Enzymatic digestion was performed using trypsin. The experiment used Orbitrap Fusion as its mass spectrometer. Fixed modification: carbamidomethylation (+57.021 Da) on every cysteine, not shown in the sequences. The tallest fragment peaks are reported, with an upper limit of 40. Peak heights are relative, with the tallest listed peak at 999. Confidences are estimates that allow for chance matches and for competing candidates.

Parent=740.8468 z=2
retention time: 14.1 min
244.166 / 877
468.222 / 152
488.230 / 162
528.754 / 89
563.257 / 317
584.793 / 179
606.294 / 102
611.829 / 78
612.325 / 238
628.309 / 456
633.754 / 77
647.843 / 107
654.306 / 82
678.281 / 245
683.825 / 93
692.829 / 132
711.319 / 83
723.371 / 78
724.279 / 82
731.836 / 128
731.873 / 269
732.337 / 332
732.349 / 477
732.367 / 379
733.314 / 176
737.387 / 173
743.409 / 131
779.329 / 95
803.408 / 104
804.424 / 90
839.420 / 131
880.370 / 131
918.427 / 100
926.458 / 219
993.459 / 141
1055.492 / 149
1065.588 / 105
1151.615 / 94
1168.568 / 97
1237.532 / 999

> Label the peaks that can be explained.
1237.532 [b10] | 244.166 [y2] | 732.337 [prec-NH3++] | 563.257 [b4] | 678.281 [b5] | 488.230 [y4] | 993.459 [b8] | 880.370 [b7] | 731.836 [prec-H2O++] | 803.408 [y7] | 918.427 [y8] | 779.329 [b6]

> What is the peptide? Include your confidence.
RYQDDTTIEDPK - 99%